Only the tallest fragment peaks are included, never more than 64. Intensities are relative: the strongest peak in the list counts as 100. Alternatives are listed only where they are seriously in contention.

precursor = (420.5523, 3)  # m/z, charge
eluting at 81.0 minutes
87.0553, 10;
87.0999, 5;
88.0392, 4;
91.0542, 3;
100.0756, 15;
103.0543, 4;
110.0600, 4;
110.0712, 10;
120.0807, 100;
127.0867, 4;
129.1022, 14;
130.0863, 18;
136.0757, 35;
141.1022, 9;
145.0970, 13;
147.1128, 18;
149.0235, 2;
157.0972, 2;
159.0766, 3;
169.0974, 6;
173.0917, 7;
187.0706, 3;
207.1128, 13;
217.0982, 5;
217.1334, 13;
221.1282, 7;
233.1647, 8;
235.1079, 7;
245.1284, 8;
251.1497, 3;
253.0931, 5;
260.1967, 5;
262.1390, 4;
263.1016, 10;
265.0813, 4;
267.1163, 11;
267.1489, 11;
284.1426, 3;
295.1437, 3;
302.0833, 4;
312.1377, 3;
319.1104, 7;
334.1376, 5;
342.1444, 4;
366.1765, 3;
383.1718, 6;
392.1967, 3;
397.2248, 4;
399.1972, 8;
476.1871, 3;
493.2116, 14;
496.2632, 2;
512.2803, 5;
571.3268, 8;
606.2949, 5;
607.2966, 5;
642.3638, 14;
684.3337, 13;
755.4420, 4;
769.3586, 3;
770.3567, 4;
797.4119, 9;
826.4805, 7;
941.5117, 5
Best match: APFFLGDLHDK
Confidence: 0.99
Modified residues: none | Elemental formula: C60H86N14O16 | Theoretical neutral mass: 1258.6346 Da | Matched intensity: 40% | Bond coverage: 7 of 10 | Observed mass: 1258.635 Da | Order not fixed by the main ion series: A1-P2, G6-D7
Interpreted peaks: 147.1128 is y1, 262.1390 is y2, 399.1972 is y3, 512.2803 is y4, 684.3337 is y6, 797.4119 is y7, 169.0974 is b2, 129.1022 is y1-H2O, 130.0863 is y1-NH3, 141.1022 is a2, 366.1765 is int. DLH, 392.1967 is int. PFF, 88.0392 is D immonium, 110.0712 is H immonium, 120.0807 is F immonium

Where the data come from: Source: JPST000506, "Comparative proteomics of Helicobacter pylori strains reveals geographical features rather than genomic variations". The sample: organism: Helicobacter pylori. The proteins underwent trypsin digestion.